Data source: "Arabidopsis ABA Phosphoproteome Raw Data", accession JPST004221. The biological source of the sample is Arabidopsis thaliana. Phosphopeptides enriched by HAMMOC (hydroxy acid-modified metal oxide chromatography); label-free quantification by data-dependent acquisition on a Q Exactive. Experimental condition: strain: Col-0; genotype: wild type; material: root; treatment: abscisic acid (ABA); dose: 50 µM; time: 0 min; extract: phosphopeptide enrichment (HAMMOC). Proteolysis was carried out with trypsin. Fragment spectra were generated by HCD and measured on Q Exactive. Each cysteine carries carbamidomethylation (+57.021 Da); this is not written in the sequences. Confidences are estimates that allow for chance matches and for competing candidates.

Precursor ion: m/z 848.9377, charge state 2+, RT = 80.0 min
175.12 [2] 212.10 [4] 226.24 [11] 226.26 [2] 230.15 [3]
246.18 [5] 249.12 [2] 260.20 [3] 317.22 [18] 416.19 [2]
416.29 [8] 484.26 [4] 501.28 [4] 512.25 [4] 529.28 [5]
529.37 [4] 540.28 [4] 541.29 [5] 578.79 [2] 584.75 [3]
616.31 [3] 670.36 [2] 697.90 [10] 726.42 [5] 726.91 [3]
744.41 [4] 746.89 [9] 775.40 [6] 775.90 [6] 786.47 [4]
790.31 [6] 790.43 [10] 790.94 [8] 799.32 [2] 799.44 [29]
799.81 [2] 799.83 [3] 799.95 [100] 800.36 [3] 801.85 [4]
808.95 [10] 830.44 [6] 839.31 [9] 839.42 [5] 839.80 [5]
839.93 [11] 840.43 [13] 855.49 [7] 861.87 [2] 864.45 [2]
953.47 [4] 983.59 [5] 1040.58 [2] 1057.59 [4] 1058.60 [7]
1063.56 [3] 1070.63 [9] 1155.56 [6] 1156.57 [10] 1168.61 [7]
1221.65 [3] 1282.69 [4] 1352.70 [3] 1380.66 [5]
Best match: FGPNLSKS(+79.97)QELVGLK (99%)
PTMs: phosphorylation on S8; Formula: C73H122N19O25P; Monoisotopic mass: 1695.8597 Da; Precursor error: +0.7 ppm; Explained intensity: 61%; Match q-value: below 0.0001; Neutral mass: 1695.861 Da; Order not shown by the fragments: P3-N4, Q9-E10, L14-K15
Fragment assignments: y2+ at 260.20, y3+ at 317.22, y4+ at 416.29, y5+ at 529.37, y7+ at 786.47, y8+ at 953.47, y9++ at 541.29, y10+ at 1168.61, y13++ at 746.89, y14++ at 775.40, b4+ at 416.19, b5+ at 529.28, b6+ at 616.31, b7+ at 744.41, b10++ at 584.75, b12+ at 1380.66, y8-H3PO4+ at 855.49, y9-H3PO4+ at 983.59, y9-H2O+ at 1063.56, y10-H3PO4+ at 1070.63, y13-H3PO4++ at 697.90, y14-H3PO4++ at 726.42, b5-NH3+ at 512.25, b12-H3PO4+ at 1282.69, b13-H3PO4++ at 670.36, a5+ at 501.28, precursor-H3PO4++ at 799.95, precursor-H2O++ at 839.93, precursor-NH3++ at 840.43, int. PN at 212.10, y14++ M+1 at 775.90